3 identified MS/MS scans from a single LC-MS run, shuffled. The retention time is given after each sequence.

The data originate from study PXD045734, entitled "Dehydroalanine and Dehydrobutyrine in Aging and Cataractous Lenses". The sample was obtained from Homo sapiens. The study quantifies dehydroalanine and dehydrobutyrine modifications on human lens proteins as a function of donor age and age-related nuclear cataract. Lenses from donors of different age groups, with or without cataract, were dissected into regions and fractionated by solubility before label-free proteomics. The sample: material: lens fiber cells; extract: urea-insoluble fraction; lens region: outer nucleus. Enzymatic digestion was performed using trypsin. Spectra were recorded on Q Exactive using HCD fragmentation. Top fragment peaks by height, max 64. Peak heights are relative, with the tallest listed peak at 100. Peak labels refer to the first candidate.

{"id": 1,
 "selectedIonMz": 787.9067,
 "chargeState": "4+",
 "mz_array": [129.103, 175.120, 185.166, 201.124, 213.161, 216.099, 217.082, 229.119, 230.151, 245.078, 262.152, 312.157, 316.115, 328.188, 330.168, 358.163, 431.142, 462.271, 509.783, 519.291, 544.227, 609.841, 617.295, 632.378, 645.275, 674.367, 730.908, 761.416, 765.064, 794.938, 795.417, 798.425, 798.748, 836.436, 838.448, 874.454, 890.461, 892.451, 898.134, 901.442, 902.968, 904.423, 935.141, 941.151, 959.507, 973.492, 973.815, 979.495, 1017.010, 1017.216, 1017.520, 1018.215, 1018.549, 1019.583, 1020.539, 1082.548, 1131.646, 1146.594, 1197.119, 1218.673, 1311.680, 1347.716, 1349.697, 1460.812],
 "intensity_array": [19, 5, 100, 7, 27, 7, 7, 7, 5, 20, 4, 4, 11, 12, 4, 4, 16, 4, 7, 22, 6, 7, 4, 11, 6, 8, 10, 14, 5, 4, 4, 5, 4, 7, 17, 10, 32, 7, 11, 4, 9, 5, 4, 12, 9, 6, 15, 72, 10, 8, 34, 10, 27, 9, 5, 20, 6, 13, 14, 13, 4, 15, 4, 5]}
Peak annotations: y1 +R 175.12, y2 +S 262.15, y4 +SL 462.27, y5 +G 519.29, y6 +L 632.38, y7 +E 761.42, y8 +E 890.46, y9 +K 1018.55, y9^2 509.78, y10 +L 1131.65, y11 +S 1218.67, y11^2 609.84, y12 +E 1347.72, y12^2 674.37, y13 +I 1460.81, y13^2 730.91, y14^2 +Q 794.94, y15^2 +S 838.45, y16^2 +E 902.97, y17^2 +L 959.51, y19^2 +MD 1082.55, y20^2 +K 1146.59, y21^2 +T 1197.12, y21^3 798.43, y23^3 +N[Deamidated]L 874.45, y24^3 +A 898.13, y25^3 +E 941.15, y26^3 +D 979.50, b2 +VI 213.16, b3 +D 328.19, b16^2 901.44, b16-18^2 892.45, a2 185.17, SL internal 201.12, SQ internal 216.10, ES internal 217.08, ID internal 229.12, TK internal 230.15, DE internal 245.08, N[Deamidated]LT-18 internal 312.16, DEA internal 316.12, N[Deamidated]LT internal 330.17, IDE internal 358.16, DEAN[Deamidated] internal 431.14
Candidate peptides:
1. VIDEAN[Deamidated]LTKMDLESQIESLKEELGSLSR [90%]
Elution time: 56.5 minutes

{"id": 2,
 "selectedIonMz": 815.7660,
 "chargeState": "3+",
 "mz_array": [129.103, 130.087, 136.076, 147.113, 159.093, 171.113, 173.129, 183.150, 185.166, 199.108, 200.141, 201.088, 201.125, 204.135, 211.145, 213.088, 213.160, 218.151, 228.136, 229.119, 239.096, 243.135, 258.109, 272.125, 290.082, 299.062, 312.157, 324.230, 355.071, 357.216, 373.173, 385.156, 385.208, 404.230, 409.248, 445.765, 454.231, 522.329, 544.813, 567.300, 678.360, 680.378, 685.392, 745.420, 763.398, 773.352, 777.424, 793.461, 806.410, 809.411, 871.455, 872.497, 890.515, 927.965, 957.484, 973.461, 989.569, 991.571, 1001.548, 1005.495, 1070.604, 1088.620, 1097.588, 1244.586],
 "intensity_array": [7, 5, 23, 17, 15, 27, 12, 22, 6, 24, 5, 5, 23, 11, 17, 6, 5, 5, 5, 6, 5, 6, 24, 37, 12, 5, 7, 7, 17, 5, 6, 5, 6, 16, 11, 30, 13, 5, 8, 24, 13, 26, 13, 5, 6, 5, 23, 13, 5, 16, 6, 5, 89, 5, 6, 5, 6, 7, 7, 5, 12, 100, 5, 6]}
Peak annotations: y1 +K 147.11, y2 +A 218.15, y3 +W 404.23, y4 +Y 567.30, y5 +I 680.38, y6 +I 793.46, y7 +P 890.52, y7^2 445.77, y8 +T 991.57, y9 +P 1088.62, y9^2 544.81, b3 +GN[Deamidated]V 272.13, b4 +L 385.21, b12 1244.59, y1-18 129.10, y1-17 130.09, y2-18 200.14, y2-17 201.13, y9-18 1070.60, b5-18 454.23, a4 357.22, GL internal 171.11, LP-28 internal 183.15, VL-28 internal 185.17, PT internal 199.11, AE internal 201.09, LP internal 211.15, VL internal 213.16, LE internal 243.14, AEG internal 258.11, EC[Carbamidomethyl] internal 290.08, PII internal 324.23, LPTP internal 409.25, PTPII internal 522.33, PTPIIY internal 685.39, imm. Y 136.08, imm. W 159.09
Candidate peptides:
1. GN[Deamidated]VLSLEC[Carbamidomethyl]IAEGLPTPIIYWAK [95%]
Elution time: 59.9 minutes

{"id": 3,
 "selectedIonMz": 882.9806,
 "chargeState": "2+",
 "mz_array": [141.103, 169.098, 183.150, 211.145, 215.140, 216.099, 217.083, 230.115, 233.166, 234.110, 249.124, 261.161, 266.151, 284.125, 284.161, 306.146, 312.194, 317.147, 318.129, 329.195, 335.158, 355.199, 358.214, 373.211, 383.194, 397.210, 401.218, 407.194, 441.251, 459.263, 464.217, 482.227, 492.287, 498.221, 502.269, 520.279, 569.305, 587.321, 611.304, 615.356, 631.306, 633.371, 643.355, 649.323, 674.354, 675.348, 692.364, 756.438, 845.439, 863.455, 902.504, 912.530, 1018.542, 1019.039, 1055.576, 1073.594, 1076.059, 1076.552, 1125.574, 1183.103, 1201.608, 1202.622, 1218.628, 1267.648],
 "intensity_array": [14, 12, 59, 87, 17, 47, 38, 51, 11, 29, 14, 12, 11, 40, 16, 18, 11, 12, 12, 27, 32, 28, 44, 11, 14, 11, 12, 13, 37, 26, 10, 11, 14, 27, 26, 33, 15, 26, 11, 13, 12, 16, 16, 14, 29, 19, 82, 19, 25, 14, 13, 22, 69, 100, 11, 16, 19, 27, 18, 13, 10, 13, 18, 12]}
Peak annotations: y2 +QS 234.11, y3 +T 335.16, y4 +F 482.23, y6 +PL 692.36, y8 +PI 902.50, b2 +LT 215.14, b4 +SA 373.21, b5 +F 520.28, b8 +IET 863.46, b10 +PI 1073.59, y2-18 216.10, y2-17 217.08, y3-18 317.15, y3-17 318.13, y4-18 464.22, y6-18 674.35, b3-18 284.16, b4-18 355.20, b5-18 502.27, b6-18 615.36, b8-18 845.44, b10-18 1055.58, a5 492.29, SAF internal 306.15, TPI internal 312.19, PLF internal 358.21, TSAF internal 407.19, PLFT internal 459.26, PLFTQ internal 587.32
Candidate peptides:
1. LTSAFIETPIPLFTQS [99%]
Elution time: 54.5 minutes